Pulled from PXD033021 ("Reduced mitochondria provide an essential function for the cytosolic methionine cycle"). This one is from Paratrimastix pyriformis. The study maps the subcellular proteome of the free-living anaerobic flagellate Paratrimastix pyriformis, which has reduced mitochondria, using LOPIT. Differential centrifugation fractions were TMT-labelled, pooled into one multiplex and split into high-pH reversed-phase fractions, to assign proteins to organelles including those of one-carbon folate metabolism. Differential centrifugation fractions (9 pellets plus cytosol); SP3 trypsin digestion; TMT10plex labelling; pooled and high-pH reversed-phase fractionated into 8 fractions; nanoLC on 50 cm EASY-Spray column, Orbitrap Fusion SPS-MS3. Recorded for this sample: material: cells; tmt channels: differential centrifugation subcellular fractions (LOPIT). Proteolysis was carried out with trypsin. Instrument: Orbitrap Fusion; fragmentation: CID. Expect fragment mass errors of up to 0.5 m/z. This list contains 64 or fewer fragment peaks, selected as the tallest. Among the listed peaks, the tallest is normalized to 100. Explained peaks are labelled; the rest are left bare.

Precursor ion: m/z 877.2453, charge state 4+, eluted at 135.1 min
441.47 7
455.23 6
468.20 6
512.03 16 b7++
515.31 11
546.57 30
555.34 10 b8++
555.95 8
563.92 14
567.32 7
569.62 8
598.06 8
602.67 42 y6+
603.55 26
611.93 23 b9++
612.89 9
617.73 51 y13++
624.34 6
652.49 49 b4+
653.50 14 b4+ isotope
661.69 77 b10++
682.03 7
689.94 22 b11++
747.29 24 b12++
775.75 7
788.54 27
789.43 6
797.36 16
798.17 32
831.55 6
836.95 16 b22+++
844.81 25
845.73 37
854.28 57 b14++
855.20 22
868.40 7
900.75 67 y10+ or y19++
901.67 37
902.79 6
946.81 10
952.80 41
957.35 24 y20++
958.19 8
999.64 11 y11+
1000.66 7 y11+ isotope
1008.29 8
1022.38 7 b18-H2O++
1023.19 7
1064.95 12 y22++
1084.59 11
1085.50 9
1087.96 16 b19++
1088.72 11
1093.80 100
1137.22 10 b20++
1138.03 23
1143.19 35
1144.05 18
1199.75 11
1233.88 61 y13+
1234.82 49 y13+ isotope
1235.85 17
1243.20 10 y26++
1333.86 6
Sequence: (+229.16)-TLAHPC(+57.02)LSLVGNTLPVSALVPHVGGALPTATGR
Certainty: confident, 99%
Other contenders: nothing close
Mods: a TMT 6/10/11-plex tag on the N-terminus and carbamidomethylation on C6; Molecular formula: C153[13C]4H262N43[15N]O44S; Matched intensity: 49%; Cleavages seen: 13 of 32; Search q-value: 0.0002; Taxon: Paratrimastix pyriformis; Neutral mass: 3504.952 Da